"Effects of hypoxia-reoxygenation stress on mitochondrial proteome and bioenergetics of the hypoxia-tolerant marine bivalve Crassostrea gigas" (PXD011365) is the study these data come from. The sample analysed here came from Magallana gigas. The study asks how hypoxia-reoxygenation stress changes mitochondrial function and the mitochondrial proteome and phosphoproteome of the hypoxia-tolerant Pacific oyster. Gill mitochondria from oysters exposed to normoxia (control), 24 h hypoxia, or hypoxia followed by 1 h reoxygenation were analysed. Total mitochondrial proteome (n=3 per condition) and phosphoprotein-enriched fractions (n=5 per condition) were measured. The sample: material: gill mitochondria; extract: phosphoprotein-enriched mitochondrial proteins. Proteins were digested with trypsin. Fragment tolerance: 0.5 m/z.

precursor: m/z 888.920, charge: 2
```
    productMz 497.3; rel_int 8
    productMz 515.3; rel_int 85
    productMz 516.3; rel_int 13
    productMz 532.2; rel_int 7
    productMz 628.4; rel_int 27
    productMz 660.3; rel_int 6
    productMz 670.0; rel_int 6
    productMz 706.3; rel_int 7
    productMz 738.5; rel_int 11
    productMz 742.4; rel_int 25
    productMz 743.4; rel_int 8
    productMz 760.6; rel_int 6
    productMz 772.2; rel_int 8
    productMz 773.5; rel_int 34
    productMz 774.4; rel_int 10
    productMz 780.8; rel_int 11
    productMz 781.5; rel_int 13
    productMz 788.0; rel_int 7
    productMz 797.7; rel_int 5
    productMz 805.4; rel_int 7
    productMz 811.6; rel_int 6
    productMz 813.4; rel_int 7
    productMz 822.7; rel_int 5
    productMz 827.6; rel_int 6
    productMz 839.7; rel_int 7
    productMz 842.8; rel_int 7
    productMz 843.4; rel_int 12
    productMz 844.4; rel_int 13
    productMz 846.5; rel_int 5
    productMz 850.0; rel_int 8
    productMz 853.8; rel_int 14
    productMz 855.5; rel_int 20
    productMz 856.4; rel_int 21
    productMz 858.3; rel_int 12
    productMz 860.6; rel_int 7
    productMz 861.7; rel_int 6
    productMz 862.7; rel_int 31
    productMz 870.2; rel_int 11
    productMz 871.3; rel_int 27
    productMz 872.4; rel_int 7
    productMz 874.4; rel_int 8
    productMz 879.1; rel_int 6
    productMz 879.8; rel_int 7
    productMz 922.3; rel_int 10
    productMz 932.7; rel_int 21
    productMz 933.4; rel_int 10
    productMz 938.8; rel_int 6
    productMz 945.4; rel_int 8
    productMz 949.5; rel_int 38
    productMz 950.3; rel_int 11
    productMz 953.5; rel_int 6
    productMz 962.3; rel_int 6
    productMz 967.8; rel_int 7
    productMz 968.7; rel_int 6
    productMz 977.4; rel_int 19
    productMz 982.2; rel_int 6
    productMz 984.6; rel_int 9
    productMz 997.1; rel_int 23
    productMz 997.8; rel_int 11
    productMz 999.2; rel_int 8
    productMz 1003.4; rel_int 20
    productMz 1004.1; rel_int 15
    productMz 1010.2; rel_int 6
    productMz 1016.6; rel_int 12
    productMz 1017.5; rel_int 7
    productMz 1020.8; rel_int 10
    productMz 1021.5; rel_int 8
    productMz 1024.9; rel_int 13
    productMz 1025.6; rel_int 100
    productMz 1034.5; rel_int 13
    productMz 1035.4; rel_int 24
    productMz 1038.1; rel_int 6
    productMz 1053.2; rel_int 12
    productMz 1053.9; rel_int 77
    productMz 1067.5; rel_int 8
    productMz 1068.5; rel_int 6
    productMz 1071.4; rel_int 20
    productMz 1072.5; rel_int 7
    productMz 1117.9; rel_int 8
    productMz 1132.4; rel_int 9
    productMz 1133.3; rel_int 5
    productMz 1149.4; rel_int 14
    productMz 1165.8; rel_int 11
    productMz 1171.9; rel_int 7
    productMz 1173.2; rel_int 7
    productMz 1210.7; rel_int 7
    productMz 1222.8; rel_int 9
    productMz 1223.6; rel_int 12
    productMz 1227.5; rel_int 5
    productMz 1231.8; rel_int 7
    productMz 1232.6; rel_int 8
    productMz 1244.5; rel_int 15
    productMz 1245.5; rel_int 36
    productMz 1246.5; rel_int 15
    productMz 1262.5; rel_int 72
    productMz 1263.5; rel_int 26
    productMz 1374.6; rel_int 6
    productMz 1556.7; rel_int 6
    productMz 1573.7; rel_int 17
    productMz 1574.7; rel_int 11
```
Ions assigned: 515.3 y5; 516.3 y5 M+1; 532.2 b5; 628.4 y6; 706.3 b6; 738.5 y13++; 742.4 y7; 743.4 y7 M+1; 788.0 y14++; 855.5 y8; 922.3 b8; 984.6 y9; 1035.4 b9; 1071.4 y10; 1072.5 y10 M+1; 1132.4 b10-NH3; 1133.3 b10-NH3 M+1; 1149.4 b10; 1227.5 y11-H2O; 1244.5 b11-H2O; 1245.5 y11; 1246.5 y11 M+1; 1262.5 b11; 1263.5 b11 M+1; 1374.6 y12; 1573.7 b14
Leading candidate: SDVTEC[Propionamide]SELNLPDVGK
Conf.: 90%
Other contenders: none found
Modified residues: propionamide on C6; Chemical formula: C73H121N19O30S; Theoretical neutral mass: 1775.8247 Da; Explained intensity: 35%; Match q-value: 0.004; Measured neutral mass: 1775.825 Da; Order not shown by the fragments: S1-D2, P12-V14, G15-K16